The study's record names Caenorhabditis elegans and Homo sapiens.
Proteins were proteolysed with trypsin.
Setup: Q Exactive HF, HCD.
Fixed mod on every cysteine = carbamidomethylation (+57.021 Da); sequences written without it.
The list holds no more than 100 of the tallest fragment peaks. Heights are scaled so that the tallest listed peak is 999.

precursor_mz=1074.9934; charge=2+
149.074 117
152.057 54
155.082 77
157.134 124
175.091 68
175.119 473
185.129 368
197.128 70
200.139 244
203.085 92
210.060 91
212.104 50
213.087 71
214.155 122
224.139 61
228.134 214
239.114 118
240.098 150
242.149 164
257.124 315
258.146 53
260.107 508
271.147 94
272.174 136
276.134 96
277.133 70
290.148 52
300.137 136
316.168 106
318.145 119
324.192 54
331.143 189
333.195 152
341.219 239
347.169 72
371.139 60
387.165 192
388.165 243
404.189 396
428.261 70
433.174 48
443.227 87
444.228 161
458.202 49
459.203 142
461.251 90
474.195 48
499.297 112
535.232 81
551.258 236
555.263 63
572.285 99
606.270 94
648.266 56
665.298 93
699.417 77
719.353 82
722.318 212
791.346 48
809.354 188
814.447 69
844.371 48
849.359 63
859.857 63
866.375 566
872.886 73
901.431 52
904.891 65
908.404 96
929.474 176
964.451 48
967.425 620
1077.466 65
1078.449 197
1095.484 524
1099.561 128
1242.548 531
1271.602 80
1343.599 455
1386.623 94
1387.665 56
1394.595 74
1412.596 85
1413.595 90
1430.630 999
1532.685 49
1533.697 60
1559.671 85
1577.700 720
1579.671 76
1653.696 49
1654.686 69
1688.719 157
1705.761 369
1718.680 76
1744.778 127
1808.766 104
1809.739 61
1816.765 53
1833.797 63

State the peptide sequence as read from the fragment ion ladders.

With a charge of 2+, the precursor at m/z 1074.9934 amounts to 2147.972 Da as a neutral molecule.

y ions: C-terminus first, starting mass water plus a proton (19.018):
y1 175.119: +156.101 = R
y2 290.148: +115.029 = D
y3 347.169: +57.021 = G
y4 404.189: +57.020 = G
y5 551.258: +147.069 = F
y6 665.298: +114.040 = N
y7 722.318: +57.020 = G
y8 809.354: +87.036 = S
y9 866.375: +57.021 = G
y10 967.425: +101.050 = T
y11 1095.484: +128.059 = Q
y12 1242.548: +147.064 = F
y13 1343.599: +101.051 = T
y14 1430.630: +87.031 = S
y15 1577.700: +147.070 = F
y16 1705.761: +128.061 = Q
Between the last y ion and the whole peptide (MH+): 443.22 = a gap of unknown composition

Reading from the N-terminal end, the b series starts at a proton (1.007):
b2 185.129: +184.122 = perhaps A + L/I (order unknown)
b3 316.168: +131.039 = M
b4 444.228: +128.060 = Q
b5 572.285: +128.057 = Q
b6 719.353: +147.068 = F

What the steps support is [gap 184.122]MQQFSTFQTGSGNFGGDR; they leave the rest open.

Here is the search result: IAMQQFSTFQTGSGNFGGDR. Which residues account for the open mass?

IA weighs 184.121, for the gap of 184.122.
Whole peptide: calculated 2147.969 Da, measured 2147.972.

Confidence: almost certain, 99%
Fragment matches: a2 = 157.13, AM-CO internal = 175.09, y1 = 175.12, b2 = 185.13, AM internal = 203.09, QQ internal = 257.12, MQ internal = 260.11, QF internal = 276.13, y2 = 290.15, b3 = 316.17, AMQ internal = 331.14, y3 = 347.17, y4-NH3 = 387.17, MQQ internal = 388.17, y4 = 404.19, b4 = 444.23, AMQQ internal = 459.20, MQQF internal = 535.23, y5 = 551.26, b5-NH3 = 555.26, b5 = 572.29, y6 = 665.30, b6 = 719.35, y7 = 722.32, y8-H2O = 791.35, y8 = 809.35, y16-H2O²⁺ = 844.37, y9-NH3 = 849.36, y9 = 866.38, y17-H2O²⁺ = 908.40, y10 = 967.43, y11-H2O = 1077.47, y11-NH3 = 1078.45, y11 = 1095.48, y12 = 1242.55, y13 = 1343.60, y14-NH3 = 1413.60, y14 = 1430.63, y15 = 1577.70, y16-NH3 = 1688.72, y16 = 1705.76